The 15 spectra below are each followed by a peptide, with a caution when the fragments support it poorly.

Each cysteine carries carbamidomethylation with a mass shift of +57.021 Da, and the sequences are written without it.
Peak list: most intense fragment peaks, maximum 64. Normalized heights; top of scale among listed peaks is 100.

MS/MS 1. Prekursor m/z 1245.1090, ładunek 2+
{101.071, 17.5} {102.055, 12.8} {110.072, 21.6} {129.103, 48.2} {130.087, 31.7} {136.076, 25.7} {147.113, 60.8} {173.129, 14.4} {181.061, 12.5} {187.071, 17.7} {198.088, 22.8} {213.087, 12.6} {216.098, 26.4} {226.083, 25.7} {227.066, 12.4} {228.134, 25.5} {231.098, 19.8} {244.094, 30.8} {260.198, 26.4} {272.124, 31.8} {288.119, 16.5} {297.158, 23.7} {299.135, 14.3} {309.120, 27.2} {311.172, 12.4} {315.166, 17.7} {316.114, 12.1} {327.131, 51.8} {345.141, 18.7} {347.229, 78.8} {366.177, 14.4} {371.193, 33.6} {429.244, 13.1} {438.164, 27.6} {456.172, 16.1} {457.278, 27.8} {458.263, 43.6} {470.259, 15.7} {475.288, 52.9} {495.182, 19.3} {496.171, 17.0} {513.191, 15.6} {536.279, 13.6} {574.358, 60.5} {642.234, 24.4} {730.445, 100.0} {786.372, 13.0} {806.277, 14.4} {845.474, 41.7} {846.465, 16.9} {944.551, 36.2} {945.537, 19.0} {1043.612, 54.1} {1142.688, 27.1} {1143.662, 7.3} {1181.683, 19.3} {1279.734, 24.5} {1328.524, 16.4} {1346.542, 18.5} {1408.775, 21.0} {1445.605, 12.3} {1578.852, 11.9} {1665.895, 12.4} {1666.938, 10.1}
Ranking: none found

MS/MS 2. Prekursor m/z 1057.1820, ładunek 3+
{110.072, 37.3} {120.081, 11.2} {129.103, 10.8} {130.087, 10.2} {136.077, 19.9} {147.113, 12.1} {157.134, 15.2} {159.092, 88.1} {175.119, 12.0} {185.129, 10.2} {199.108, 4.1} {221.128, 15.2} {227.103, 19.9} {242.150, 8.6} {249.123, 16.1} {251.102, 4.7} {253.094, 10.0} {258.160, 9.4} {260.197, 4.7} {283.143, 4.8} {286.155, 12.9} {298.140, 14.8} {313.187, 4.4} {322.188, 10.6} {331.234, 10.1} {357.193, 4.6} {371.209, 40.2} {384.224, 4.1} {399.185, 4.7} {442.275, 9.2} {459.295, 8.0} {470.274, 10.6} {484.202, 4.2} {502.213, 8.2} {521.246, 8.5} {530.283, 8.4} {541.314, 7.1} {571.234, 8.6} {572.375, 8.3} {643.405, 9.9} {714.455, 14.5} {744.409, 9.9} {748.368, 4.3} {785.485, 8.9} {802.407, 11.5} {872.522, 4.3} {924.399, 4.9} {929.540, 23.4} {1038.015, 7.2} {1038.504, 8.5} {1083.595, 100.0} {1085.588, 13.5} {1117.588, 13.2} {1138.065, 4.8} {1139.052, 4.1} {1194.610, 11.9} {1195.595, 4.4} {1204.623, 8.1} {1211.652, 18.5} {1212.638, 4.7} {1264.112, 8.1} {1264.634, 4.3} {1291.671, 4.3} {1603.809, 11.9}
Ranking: unknown

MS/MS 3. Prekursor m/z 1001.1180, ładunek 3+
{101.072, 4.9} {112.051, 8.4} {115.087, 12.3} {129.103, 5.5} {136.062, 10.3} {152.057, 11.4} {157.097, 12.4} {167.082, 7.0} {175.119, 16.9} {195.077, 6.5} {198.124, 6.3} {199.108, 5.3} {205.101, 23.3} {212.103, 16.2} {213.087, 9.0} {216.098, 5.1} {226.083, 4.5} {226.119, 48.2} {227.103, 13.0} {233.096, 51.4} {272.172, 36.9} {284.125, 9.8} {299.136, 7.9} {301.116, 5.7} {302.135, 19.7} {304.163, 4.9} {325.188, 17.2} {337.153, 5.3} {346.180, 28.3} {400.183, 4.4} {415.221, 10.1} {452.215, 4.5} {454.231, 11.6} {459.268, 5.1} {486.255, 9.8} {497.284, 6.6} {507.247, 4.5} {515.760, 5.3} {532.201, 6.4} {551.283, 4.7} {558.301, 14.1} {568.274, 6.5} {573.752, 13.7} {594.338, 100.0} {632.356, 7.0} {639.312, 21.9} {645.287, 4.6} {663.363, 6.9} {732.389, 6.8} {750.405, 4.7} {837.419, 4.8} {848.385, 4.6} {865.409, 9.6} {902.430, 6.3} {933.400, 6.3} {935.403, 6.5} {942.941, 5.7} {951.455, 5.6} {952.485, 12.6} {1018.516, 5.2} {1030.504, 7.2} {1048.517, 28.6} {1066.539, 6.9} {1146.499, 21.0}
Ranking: not identified

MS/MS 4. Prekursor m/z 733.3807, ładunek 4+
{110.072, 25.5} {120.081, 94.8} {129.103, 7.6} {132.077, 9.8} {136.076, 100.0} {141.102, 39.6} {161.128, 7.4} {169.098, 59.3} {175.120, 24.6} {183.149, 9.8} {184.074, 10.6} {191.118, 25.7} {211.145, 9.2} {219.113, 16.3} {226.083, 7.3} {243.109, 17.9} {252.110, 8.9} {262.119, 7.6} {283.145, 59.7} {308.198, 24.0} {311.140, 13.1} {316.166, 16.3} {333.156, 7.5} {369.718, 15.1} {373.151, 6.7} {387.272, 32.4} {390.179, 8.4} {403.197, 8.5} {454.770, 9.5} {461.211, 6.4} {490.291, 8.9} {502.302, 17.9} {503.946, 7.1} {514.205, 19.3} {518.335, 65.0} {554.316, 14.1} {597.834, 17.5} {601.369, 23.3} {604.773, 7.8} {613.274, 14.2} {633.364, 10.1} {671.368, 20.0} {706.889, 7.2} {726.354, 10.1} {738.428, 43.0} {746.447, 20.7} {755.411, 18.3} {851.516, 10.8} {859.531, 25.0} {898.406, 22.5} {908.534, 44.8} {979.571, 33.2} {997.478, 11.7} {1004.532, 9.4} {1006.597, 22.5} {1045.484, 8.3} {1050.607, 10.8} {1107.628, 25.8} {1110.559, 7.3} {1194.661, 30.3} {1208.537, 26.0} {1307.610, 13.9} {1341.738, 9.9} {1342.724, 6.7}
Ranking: not identified

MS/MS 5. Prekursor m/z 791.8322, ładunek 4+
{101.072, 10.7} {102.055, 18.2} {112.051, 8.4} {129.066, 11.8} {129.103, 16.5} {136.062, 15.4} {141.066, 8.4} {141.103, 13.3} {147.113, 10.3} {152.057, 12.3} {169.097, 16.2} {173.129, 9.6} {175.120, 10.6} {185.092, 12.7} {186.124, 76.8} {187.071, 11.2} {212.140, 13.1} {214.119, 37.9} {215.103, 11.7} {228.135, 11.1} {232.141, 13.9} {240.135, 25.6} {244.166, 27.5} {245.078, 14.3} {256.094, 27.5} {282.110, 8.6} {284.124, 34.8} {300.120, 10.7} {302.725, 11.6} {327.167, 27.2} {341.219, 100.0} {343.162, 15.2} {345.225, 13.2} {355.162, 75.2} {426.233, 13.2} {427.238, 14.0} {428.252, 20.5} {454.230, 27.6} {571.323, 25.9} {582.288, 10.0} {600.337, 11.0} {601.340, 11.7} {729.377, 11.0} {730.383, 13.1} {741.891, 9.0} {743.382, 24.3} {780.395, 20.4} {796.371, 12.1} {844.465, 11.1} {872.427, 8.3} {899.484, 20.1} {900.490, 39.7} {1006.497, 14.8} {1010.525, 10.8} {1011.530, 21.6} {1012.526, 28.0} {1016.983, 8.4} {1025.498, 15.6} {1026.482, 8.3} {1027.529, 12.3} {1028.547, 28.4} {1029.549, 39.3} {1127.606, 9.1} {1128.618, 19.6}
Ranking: no peptide assigned

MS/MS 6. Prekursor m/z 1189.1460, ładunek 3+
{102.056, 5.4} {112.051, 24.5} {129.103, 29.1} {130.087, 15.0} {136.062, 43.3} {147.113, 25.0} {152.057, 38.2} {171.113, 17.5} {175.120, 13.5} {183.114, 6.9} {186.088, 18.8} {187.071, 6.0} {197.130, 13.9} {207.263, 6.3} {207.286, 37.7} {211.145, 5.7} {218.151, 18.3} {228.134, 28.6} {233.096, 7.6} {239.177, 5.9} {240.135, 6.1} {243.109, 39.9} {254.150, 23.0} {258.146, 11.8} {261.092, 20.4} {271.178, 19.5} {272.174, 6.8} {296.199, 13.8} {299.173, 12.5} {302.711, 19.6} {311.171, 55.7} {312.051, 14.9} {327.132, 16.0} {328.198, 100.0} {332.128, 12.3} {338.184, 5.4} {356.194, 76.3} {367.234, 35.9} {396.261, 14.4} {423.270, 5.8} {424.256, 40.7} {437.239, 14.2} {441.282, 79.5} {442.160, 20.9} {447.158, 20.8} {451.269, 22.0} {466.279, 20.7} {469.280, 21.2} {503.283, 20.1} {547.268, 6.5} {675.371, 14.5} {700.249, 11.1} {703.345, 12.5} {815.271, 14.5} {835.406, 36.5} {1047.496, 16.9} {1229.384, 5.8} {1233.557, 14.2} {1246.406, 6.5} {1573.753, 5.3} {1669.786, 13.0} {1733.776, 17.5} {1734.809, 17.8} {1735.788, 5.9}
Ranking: unknown

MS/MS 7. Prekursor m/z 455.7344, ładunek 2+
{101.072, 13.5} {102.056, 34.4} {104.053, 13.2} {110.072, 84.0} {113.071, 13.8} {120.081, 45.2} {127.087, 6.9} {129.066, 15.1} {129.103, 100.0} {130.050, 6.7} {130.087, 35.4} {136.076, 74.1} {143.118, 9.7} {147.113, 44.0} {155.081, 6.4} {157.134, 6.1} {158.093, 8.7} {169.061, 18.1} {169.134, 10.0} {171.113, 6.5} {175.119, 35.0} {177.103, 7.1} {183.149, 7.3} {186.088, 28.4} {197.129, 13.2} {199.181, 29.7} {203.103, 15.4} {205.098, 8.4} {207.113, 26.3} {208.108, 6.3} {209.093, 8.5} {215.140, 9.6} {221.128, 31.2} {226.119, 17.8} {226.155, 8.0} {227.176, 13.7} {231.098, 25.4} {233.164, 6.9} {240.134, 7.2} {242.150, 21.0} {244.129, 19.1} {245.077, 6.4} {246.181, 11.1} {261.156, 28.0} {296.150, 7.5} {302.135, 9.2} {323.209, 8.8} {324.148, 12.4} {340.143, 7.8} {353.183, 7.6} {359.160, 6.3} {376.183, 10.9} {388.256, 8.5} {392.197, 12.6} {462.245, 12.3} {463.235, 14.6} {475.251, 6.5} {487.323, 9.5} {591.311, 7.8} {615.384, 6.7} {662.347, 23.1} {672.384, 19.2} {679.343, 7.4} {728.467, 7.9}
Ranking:
* TFASEVTR: tentative
Ions assigned:
* 102.056 = E immonium
* 120.081 = F immonium
* 158.093 = y1-17
* 175.119 = y1
* 221.128 = a2
* 244.129 = y4-17^2+
* 591.311 = y5
* 662.347 = y6

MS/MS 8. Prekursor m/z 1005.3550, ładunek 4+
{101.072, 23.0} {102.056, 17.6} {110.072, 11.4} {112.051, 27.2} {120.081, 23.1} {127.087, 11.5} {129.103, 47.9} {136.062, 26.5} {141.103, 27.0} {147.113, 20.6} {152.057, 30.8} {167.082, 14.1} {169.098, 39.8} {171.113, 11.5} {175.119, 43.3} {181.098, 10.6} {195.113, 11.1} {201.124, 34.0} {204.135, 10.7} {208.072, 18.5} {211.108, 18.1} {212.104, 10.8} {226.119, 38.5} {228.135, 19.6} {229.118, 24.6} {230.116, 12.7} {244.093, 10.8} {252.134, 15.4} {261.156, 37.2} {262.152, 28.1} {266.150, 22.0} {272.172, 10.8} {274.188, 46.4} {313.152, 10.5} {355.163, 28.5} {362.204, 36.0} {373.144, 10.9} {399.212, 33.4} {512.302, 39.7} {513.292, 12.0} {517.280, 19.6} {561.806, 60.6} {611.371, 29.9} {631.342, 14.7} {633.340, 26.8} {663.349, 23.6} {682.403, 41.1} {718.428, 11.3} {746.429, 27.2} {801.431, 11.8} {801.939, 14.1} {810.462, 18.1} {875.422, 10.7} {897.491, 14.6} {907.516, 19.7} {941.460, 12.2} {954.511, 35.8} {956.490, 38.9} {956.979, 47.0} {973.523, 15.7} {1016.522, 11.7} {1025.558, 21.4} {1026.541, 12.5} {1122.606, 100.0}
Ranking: unassigned

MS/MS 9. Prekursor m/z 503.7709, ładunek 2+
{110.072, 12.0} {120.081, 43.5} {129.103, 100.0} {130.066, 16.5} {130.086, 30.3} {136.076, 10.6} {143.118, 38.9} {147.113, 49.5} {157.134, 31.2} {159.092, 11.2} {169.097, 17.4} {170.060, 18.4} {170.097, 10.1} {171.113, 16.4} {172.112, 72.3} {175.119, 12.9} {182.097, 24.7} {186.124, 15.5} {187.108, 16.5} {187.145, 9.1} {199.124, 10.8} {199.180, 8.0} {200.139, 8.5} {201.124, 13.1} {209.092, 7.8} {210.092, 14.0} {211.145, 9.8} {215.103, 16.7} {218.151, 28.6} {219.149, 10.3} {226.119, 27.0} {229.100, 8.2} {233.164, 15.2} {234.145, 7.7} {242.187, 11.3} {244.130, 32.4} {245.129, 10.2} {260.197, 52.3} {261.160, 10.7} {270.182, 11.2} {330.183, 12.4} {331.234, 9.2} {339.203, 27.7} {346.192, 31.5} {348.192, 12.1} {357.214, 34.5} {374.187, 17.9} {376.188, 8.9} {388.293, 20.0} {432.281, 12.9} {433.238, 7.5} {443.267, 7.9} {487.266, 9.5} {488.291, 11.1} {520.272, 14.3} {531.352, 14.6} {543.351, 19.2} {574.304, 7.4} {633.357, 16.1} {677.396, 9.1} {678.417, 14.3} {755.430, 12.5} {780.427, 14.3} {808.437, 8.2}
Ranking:
* KMVSAGTQGK: speculative
Ions assigned:
* 129.103 = y1-18
* 130.086 = y1-17
* 147.113 = y1
* 186.124 = y2-18
* 187.108 = y2-17
* 433.238 = y4
* 574.304 = b6

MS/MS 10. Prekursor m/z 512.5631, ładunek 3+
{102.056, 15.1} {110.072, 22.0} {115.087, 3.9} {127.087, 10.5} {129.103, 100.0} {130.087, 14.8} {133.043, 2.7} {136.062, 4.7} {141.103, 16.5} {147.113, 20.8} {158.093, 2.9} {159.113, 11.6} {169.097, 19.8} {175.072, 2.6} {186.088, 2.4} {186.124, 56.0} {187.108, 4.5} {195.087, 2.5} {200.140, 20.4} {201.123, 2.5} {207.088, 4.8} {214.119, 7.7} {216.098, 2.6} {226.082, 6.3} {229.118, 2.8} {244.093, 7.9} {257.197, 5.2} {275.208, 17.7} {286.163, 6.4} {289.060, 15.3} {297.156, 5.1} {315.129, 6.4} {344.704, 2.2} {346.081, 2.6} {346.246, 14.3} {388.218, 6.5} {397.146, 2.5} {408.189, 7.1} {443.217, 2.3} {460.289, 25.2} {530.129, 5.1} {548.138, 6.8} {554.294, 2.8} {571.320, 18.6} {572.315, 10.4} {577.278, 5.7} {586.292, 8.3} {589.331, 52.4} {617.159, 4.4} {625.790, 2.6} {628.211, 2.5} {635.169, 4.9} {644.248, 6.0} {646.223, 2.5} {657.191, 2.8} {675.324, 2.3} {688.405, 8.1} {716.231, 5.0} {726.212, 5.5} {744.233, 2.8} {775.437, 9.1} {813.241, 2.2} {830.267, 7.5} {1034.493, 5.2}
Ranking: unknown

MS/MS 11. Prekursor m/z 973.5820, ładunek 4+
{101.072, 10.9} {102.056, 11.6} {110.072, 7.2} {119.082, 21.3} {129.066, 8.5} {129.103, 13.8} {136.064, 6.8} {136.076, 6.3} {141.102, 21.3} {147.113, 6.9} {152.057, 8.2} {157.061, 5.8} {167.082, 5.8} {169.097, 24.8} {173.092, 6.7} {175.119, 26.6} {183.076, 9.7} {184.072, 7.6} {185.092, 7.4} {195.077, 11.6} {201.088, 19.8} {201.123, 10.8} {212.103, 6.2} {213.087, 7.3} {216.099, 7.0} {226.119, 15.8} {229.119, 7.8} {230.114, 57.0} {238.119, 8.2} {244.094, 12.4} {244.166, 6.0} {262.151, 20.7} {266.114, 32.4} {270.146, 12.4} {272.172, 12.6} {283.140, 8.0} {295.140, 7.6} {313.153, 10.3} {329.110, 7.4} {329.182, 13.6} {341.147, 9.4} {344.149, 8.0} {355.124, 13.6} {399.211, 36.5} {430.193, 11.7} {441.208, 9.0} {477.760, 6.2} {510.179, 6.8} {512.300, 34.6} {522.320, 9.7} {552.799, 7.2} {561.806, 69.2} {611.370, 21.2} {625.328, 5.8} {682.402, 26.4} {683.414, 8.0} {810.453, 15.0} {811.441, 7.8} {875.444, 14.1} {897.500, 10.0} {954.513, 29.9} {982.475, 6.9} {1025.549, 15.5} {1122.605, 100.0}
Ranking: unidentified

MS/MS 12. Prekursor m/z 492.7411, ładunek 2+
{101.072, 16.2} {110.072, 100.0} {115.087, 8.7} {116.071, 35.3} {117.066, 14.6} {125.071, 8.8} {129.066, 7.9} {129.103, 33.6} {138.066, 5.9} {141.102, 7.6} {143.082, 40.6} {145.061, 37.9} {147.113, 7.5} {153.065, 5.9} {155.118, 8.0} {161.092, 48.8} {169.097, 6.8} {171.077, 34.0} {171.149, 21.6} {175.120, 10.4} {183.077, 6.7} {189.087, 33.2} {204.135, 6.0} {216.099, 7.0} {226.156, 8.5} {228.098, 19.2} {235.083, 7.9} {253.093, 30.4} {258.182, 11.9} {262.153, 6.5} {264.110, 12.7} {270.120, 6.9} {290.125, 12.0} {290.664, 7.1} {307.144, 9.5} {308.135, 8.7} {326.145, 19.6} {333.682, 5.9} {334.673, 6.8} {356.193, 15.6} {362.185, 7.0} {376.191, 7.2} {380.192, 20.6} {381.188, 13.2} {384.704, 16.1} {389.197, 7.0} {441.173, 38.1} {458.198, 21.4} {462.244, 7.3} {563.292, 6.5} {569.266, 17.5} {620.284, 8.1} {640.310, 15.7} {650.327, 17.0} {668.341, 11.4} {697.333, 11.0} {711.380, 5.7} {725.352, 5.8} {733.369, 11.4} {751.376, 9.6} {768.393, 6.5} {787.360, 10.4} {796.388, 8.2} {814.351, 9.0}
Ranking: unassigned

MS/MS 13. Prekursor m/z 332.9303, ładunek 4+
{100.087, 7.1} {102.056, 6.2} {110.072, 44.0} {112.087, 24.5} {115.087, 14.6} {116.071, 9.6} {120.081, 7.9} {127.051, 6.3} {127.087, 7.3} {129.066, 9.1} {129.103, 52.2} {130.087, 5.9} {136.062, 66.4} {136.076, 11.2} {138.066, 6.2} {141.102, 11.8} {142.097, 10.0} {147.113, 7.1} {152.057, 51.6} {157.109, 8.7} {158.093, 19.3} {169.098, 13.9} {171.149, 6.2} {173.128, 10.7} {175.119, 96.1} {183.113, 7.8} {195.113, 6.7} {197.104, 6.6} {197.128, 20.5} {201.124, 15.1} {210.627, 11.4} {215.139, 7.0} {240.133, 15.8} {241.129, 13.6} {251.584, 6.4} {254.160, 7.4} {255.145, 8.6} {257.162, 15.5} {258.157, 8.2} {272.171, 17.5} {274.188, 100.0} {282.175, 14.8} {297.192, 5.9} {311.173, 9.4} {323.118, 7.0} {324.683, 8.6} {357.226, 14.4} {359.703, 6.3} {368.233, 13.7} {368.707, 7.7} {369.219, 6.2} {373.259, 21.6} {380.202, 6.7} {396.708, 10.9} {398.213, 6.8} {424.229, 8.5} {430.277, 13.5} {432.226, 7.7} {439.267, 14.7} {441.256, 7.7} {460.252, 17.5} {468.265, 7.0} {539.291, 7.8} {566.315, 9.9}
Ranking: unassigned

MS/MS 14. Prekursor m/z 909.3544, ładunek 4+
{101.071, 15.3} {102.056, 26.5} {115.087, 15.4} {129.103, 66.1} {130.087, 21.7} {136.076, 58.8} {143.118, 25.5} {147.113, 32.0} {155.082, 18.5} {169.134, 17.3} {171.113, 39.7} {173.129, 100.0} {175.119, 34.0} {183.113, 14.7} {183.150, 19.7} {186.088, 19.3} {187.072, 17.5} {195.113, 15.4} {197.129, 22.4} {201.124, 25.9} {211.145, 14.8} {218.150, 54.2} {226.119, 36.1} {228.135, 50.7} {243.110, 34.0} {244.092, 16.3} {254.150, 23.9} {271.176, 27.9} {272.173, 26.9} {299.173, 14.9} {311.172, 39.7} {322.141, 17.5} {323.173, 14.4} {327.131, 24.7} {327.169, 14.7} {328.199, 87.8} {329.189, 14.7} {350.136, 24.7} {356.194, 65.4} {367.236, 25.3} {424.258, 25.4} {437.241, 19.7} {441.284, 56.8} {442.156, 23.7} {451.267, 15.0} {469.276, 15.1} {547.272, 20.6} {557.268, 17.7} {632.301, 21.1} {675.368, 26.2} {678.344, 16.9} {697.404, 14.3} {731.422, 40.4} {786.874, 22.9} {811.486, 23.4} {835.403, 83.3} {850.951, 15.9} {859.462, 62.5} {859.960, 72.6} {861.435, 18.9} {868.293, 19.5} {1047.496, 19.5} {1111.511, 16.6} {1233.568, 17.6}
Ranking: unknown

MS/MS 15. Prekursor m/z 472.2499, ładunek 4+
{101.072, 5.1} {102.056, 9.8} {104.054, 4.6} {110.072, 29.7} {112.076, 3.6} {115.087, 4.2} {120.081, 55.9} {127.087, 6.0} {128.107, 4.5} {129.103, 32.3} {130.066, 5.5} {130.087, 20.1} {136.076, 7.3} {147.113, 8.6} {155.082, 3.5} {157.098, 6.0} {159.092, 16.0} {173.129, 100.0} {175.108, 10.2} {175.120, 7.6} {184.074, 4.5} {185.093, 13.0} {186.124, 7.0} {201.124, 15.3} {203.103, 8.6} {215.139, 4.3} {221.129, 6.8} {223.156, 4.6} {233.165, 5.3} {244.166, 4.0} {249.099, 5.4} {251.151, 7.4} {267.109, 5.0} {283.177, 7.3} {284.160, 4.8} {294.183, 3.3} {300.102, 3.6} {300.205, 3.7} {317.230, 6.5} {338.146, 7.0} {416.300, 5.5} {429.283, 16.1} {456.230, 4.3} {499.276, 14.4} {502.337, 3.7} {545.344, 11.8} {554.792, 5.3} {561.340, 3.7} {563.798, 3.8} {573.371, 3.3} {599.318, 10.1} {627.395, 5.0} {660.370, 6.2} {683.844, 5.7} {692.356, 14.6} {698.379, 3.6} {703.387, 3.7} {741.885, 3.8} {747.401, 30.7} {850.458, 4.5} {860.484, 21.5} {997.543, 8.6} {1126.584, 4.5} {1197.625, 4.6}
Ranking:
* ASHPKLDYSQVDERLK: good
Bonds covered: 5 of 15
Ions assigned:
* 101.072 = Q immonium
* 102.056 = E immonium
* 110.072 = H immonium
* 129.103 = y1-18
* 130.087 = y1-17
* 136.076 = Y immonium
* 147.113 = y1
* 416.300 = y3
* 545.344 = y4
* 660.370 = y5
* 747.401 = y12^2+

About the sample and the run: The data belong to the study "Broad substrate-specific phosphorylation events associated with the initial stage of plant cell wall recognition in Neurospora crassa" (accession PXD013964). Sample from Neurospora crassa. Enzymatic digestion was performed using trypsin. The peptides were measured on Q Exactive.